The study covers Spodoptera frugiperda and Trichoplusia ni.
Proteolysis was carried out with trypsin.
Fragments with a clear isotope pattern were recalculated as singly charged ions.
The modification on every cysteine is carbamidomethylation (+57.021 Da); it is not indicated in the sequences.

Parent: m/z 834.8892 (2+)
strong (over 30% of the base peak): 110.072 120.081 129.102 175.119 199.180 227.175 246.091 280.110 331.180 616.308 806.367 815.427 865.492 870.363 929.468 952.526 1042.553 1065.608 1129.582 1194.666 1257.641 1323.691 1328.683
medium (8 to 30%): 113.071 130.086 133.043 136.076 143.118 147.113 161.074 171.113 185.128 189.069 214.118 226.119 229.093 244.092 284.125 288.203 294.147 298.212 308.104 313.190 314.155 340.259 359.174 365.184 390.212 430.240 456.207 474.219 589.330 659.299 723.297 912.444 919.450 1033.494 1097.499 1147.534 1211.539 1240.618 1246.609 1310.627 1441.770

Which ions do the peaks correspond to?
{"147.11": "y1", "294.15": "y2", "365.18": "y3", "723.30": "y6", "870.36": "y7", "1097.50": "y9", "1211.54": "y10", "806.37": "y14++", "189.07": "b2", "246.09": "b3", "359.17": "b4", "129.10": "y1-H2O", "130.09": "y1-NH3", "659.30": "y6-CH4SO", "919.45": "y8-CH4SO", "1033.49": "y9-CH4SO", "1147.53": "y10-CH4SO", "1246.61": "y11-CH4SO", "161.07": "a2", "331.18": "a4", "120.08": "immonium F"}

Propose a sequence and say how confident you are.
GMGLVNNIFNDEAM(+15.99)K [high]